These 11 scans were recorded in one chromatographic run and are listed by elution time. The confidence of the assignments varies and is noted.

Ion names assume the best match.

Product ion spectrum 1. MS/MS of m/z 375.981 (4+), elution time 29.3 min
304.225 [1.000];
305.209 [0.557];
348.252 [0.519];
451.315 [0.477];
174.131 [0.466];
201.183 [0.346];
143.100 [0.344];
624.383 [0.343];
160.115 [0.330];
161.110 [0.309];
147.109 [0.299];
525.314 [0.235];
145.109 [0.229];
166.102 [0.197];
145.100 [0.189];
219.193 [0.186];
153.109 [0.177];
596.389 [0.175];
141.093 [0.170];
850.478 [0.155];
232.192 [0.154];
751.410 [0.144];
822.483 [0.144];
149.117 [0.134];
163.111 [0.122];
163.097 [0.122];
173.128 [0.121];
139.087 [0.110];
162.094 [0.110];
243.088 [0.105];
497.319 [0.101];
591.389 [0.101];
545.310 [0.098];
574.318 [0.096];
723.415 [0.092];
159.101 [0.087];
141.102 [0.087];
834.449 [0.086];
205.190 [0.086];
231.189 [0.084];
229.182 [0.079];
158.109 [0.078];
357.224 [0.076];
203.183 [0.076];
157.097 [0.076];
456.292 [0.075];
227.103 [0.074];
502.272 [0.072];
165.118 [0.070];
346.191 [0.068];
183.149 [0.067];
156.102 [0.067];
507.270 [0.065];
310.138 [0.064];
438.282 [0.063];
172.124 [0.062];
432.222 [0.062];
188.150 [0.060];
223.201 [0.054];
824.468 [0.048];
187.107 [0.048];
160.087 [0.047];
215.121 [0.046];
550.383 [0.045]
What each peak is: 451.315 (y1) | 550.383 (y2) | 187.107 (b2) | 456.292 (b4) | 624.383 (b6) | 850.478 (b8) | 438.282 (b4-18) | 596.389 (a6) | 822.483 (a8) | 305.209 (whole tag)
Top candidate: VSIRPAPETVK[+304.2054] [85%]
Modified residues: an iTRAQ 8-plex tag on K11
Intensity explained: 20%
Source protein: Complement C3 (C3, Q2UVX4)

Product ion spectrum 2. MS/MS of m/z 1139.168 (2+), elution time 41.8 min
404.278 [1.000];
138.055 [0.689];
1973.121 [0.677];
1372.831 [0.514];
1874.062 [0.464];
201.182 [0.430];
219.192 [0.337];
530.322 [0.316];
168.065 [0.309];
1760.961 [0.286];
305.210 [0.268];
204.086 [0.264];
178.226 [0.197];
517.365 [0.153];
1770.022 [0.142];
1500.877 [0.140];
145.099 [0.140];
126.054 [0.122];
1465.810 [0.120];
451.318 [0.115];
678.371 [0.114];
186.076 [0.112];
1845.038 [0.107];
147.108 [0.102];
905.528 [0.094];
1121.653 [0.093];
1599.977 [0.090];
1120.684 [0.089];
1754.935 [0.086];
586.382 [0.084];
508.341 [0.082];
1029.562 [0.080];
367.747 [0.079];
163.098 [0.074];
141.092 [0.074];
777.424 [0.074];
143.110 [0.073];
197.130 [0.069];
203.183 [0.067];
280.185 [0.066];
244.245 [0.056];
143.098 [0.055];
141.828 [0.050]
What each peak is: 451.318 (y1) | 508.341 (y2) | 1372.831 (y7) | 1500.877 (y8) | 1599.977 (y9) | 1760.961 (y10) | 1874.062 (y11) | 404.278 (b1) | 517.365 (b2) | 678.371 (b3) | 1770.022 (b10) | 305.210 (whole tag)
Top candidate: [+304.2054]-VIC[+58.0055]VQPVVK[+304.2054]DGK[+304.2054] + a sodium ion in place of a proton (+21.982 Da) (site open) [40%]

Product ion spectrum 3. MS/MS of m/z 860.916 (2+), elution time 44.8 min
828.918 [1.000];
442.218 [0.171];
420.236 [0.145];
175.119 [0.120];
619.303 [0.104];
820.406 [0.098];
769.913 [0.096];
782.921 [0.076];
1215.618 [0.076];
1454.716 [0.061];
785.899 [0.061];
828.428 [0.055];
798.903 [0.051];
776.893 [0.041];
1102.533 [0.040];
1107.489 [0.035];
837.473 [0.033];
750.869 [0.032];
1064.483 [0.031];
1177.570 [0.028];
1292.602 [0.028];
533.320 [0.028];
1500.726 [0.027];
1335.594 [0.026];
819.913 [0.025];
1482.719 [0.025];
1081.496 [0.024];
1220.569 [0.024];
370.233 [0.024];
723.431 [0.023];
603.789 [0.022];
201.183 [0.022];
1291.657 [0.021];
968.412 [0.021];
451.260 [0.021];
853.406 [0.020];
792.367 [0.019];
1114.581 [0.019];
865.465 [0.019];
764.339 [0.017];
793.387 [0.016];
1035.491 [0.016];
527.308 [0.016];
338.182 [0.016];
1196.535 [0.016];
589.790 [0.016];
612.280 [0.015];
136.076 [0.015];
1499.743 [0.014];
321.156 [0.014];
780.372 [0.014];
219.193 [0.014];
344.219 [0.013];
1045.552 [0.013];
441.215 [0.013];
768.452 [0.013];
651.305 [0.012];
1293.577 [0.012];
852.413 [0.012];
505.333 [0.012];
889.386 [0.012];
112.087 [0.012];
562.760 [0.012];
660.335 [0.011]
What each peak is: -
Top candidate: unidentified

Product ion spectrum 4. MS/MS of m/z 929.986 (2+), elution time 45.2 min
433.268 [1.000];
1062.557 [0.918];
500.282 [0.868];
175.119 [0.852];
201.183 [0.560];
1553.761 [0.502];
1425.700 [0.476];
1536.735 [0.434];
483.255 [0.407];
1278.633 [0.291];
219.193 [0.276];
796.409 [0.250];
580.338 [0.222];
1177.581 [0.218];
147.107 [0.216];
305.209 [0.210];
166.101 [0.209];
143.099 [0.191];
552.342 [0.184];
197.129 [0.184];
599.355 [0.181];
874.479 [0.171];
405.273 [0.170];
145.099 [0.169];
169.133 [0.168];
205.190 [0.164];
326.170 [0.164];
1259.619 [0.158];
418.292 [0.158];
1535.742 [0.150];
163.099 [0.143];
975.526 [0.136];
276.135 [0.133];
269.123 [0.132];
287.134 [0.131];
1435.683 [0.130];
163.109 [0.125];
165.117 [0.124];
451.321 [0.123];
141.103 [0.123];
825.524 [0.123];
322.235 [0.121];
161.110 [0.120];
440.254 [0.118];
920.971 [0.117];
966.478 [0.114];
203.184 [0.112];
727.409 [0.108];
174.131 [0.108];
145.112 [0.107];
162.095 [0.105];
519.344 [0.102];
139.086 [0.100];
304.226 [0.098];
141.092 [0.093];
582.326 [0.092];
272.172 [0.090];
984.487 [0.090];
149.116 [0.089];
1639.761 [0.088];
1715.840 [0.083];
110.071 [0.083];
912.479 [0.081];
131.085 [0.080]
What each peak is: 175.119 (y1) | 500.282 (y4) | 599.355 (y5) | 727.409 (y6) | 874.479 (y7) | 975.526 (y8) | 1062.557 (y9) | 1177.581 (y10) | 1278.633 (y11) | 1425.700 (y12) | 433.268 (b1) | 580.338 (b2) | 796.409 (b4) | 984.487 (b6) | 1259.619 (b8) | 287.134 (y2-17) | 483.255 (y4-17) | 582.326 (y5-17) | 966.478 (b6-18) | 405.273 (a1) | 552.342 (a2) | 920.971 (precursor-17(2+)) | 169.133 (VP-28 internal) | 197.129 (VP internal) | 276.135 (FQ internal) | 326.170 (PVQ[+0.9840] internal)
Top candidate: [+304.2054]-QFTDSTFQVPVQ[+0.9840]R isolated at M+1 [90%]
Modified residues: an iTRAQ 8-plex tag on the N-terminus and deamidation on Q12
Intensity explained: 56%
Source protein: ferroxidase (CP, A0AAA9T0U0)

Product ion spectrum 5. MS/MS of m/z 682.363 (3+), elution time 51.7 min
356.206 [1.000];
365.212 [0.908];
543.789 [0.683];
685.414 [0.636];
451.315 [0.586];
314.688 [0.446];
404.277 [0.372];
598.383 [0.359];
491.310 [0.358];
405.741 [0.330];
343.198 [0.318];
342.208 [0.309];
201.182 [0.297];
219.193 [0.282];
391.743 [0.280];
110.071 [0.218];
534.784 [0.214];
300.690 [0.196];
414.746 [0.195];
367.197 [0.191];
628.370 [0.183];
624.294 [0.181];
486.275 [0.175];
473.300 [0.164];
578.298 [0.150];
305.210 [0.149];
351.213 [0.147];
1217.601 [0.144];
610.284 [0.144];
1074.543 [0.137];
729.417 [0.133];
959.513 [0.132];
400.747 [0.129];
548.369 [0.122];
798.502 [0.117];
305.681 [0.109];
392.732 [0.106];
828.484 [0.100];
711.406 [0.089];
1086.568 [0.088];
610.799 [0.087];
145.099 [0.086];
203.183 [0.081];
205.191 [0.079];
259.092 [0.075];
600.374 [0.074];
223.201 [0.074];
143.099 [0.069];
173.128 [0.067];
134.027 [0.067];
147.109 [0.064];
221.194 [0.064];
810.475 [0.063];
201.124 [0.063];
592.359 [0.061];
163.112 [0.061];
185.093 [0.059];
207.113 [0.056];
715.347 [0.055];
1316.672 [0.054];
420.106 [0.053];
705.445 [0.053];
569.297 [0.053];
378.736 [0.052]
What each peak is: 451.315 (y1) | 598.383 (y2) | 685.414 (y3) | 798.502 (y4) | 959.513 (y5) | 1074.543 (y6) | 1217.601 (y7) | 1316.672 (y8) | 404.277 (b1) | 491.310 (b2) | 628.370 (b3) | 314.688 (b3(2+)) | 729.417 (b4) | 365.212 (b4(2+)) | 828.484 (b5) | 414.746 (b5(2+)) | 486.275 (b6(2+)) | 1086.568 (b7) | 543.789 (b7(2+)) | 624.294 (b8(2+)) | 473.300 (b2-18) | 305.681 (b3-18(2+)) | 711.406 (b4-18) | 356.206 (b4-18(2+)) | 810.475 (b5-18) | 405.741 (b5-18(2+)) | 534.784 (b7-18(2+)) | 715.347 (b10-18(2+)) | 600.374 (a3) | 173.128 (TV-28 internal) | 201.124 (TV internal) | 259.092 (E[+14.0157]D internal) | 420.106 (E[+14.0157]DC[+58.0055] internal) | 110.071 (imm H) | 305.210 (whole tag)
Top candidate: [+304.2054]-VSHTVE[+14.0157]DC[+58.0055]LSFK[+304.2054] [40%]

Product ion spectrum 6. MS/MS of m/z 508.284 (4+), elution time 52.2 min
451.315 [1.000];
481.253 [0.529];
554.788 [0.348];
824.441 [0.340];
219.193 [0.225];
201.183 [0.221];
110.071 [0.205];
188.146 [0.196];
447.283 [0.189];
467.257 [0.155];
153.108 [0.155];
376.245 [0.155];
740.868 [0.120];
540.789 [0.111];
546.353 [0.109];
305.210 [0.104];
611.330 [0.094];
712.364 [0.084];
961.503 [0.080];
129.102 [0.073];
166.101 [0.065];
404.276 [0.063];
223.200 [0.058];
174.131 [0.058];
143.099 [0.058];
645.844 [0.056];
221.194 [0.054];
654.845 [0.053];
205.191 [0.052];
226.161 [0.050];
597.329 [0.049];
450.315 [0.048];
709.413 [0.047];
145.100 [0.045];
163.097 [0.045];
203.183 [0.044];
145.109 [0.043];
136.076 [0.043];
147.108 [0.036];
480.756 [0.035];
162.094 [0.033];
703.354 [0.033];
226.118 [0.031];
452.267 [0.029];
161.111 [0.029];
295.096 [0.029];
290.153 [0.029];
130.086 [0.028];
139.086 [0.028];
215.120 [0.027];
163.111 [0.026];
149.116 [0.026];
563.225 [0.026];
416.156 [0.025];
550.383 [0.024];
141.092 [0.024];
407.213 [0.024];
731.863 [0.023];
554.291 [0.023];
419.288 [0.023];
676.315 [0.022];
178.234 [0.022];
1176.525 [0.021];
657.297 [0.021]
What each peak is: 451.315 (y1) | 226.161 (y1(2+)) | 550.383 (y2) | 376.245 (b1) | 447.283 (b2) | 546.353 (b3) | 709.413 (b4) | 824.441 (b5) | 961.503 (b6) | 481.253 (b6(2+)) | 554.788 (b7(2+)) | 611.330 (b8(2+)) | 654.845 (b9(2+)) | 712.364 (b10(2+)) | 740.868 (b11(2+)) | 645.844 (b9-18(2+)) | 703.354 (b10-18(2+)) | 731.863 (b11-18(2+)) | 419.288 (a2) | 416.156 (YN[+0.9840]H internal) | 563.225 (YN[+0.9840]HF internal) | 110.071 (imm H) | 136.076 (imm Y) | 305.210 (whole tag)
Top candidate: [+304.2054]-AAVYN[+0.9840]HFISDGVK[+304.2054] [99%]
Modified residues: an iTRAQ 8-plex tag on the N-terminus, deamidation on N5 and an iTRAQ 8-plex tag on K13
Intensity explained: 61%
Source protein: Complement C3 (C3, Q2UVX4)

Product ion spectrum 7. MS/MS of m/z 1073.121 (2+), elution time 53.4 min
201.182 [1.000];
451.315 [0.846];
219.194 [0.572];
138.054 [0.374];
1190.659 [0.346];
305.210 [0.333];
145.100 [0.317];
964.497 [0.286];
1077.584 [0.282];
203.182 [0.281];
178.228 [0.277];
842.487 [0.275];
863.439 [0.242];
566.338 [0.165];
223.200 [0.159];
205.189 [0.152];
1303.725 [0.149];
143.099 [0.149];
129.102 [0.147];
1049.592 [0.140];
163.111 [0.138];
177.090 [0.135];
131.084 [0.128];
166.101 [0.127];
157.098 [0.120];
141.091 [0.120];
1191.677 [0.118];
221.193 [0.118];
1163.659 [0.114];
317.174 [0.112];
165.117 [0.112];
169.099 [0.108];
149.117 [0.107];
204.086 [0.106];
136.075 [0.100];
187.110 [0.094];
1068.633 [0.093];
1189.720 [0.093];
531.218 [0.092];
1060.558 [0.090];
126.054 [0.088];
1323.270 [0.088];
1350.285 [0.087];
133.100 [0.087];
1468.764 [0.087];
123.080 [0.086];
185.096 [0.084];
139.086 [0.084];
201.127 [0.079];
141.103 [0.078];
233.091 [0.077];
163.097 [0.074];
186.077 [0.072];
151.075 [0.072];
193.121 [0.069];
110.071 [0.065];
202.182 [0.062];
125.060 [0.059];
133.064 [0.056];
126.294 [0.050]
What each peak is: 451.315 (y1) | 566.338 (y2) | 842.487 (y4) | 1068.633 (y6) | 863.439 (b5) | 964.497 (b6) | 1077.584 (b7) | 1190.659 (b8) | 1303.725 (b9) | 1060.558 (b7-17) | 136.075 (imm Y) | 305.210 (whole tag)
Top candidate: DSNK[+304.2054]NTLIIYLDK[+304.2054] [99%]
Modified residues: an iTRAQ 8-plex tag on K4 and an iTRAQ 8-plex tag on K13
Intensity explained: 31%
Source protein: Complement C3 (C3, Q2UVX4)

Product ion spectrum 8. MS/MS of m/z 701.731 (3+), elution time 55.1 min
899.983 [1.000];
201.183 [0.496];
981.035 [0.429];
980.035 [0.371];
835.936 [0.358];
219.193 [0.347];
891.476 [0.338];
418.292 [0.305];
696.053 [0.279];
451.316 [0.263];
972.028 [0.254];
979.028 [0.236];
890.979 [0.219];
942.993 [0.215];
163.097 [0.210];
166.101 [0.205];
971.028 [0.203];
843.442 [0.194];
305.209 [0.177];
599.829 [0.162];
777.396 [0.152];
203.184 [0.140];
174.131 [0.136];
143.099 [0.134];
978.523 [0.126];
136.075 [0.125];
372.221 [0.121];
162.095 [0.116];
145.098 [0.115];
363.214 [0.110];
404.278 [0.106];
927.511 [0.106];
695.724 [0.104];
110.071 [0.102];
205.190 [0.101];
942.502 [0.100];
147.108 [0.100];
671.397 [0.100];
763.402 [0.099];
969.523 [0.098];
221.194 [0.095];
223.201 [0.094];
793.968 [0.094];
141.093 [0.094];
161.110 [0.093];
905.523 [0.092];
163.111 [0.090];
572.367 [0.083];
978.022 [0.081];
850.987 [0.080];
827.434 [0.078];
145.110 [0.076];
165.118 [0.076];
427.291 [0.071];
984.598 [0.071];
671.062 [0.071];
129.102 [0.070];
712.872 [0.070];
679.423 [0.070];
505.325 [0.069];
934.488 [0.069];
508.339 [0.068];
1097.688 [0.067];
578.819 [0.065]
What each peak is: -
Top candidate: no reliable match

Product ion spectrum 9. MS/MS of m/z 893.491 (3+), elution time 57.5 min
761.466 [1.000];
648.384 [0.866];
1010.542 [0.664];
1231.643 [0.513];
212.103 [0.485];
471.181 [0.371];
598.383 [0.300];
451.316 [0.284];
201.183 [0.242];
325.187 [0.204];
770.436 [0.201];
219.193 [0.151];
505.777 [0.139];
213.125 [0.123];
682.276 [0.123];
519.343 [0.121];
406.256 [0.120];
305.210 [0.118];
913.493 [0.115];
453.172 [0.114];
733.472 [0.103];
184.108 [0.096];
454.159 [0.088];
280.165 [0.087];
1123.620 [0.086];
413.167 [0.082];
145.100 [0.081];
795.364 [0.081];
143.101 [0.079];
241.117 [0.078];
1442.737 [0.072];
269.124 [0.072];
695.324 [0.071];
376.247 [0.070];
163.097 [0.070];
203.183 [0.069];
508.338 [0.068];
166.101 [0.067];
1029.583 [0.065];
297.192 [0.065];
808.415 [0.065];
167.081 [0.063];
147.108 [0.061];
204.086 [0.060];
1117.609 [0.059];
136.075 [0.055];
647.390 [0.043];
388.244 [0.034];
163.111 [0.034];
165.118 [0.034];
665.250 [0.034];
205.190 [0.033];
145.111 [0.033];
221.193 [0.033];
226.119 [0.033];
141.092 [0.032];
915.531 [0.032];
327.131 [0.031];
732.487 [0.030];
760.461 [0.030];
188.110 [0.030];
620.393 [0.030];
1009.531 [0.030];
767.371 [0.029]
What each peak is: 451.316 (y1) | 598.383 (y2) | 770.436 (y4) | 913.493 (y5) | 1010.542 (y6) | 505.777 (y6(2+)) | 1123.620 (y7) | 406.256 (b1) | 519.343 (b2) | 648.384 (b3) | 761.466 (b4) | 915.531 (b6) | 1029.583 (b7) | 1231.643 (b9) | 1442.737 (b11) | 620.393 (a3) | 733.472 (a4) | 184.108 (PN-28 internal) | 212.103 (PN internal) | 241.117 (PE[+14.0157] internal) | 269.124 (PGN internal) | 325.187 (PNI internal) | 327.131 (DPN internal) | 413.167 (PE[+14.0157]GD internal) | 471.181 (PGNSD internal) | 305.210 (whole tag)
Top candidate: [+304.2054]-TLEIPGNSDPNIIPE[+14.0157]GDFK[+304.2054] [90%]
Modified residues: an iTRAQ 8-plex tag on the N-terminus, methylation on E15 and an iTRAQ 8-plex tag on K19
Intensity explained: 71%

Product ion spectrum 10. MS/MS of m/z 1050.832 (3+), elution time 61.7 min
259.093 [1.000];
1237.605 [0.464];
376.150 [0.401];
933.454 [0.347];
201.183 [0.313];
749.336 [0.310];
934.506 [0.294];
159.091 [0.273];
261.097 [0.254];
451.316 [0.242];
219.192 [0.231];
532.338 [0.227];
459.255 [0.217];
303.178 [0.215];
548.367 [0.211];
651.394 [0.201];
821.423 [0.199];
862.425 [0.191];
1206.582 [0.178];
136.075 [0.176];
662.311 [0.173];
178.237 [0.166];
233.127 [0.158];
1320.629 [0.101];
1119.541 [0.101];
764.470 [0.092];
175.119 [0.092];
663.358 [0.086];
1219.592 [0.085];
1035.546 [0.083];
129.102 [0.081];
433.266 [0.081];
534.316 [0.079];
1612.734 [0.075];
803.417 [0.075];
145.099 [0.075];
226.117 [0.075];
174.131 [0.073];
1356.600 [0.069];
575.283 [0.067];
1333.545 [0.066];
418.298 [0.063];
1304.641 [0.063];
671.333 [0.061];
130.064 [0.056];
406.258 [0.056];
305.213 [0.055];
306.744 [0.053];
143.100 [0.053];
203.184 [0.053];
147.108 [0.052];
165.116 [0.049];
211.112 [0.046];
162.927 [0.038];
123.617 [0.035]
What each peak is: 175.119 (y1) | 303.178 (y2) | 575.283 (y4) | 662.311 (y5) | 749.336 (y6) | 862.425 (y7) | 933.454 (y8) | 1119.541 (y9) | 1206.582 (y10) | 1320.629 (y11) | 406.258 (b1) | 534.316 (b2) | 663.358 (b3) | 821.423 (b5) | 934.506 (b6) | 1035.546 (b7) | 1237.605 (b9) | 1612.734 (b12) | 803.417 (b5-18) | 1219.592 (b9-18) | 376.150 (DPY internal) | 136.075 (imm Y) | 159.091 (imm W) | 305.213 (whole tag)
Top candidate: [+304.2054]-TQEGTLTSDPYDFANSWALSSE[+14.0157]EQR [45%]; else [+304.2054]-TQEGTLTSDPYDFANSWALSSEE[+14.0157]QR [45%]
The doubt is over which residue is modified.
Source protein: von Willebrand factor (VWF, P80012)

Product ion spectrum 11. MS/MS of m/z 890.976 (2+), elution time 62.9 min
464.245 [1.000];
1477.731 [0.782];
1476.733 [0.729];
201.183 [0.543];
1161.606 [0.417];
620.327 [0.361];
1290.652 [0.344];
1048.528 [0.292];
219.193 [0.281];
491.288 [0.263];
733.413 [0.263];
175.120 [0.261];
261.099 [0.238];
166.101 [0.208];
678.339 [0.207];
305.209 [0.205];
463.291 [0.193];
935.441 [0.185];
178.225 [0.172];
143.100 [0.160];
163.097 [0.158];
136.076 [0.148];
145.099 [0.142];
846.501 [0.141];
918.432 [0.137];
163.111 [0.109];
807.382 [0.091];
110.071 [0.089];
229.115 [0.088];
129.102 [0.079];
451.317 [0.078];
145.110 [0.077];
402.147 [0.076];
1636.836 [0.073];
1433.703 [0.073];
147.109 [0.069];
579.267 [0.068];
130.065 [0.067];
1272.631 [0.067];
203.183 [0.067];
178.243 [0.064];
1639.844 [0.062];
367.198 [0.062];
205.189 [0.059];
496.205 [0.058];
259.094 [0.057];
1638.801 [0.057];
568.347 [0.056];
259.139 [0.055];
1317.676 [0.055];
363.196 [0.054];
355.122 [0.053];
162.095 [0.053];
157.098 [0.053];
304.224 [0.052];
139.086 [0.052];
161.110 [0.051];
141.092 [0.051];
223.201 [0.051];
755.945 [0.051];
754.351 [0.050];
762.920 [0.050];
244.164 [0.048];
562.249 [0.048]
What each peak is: 175.120 (y1) | 363.196 (y3) | 464.245 (y4) | 579.267 (y5) | 678.339 (y6) | 807.382 (y7) | 935.441 (y8) | 1048.528 (y9) | 1161.606 (y10) | 1290.652 (y11) | 491.288 (b1) | 620.327 (b2) | 733.413 (b3) | 846.501 (b4) | 1317.676 (b8) | 259.139 (y2-17) | 562.249 (y5-17) | 918.432 (y8-17) | 1272.631 (y11-18) | 463.291 (a1) | 229.115 (Q[+0.9840]V internal) | 305.209 (whole tag)
Top candidate: [+304.2054]-WELLQQ[+0.9840]VDTSTR [95%]
Modified residues: an iTRAQ 8-plex tag on the N-terminus and deamidation on Q6
Intensity explained: 47%
Source protein: Keratin, type II cytoskeletal 1 (KRT1, P04264)

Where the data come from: Species sampled: Bos taurus. Conditions of this sample: material: serum; extract: abundant protein depletion (ProteoMiner), tryptic peptides. Proteolysis: trypsin. Peptides were fragmented with HCD and the spectra were recorded on LTQ Orbitrap.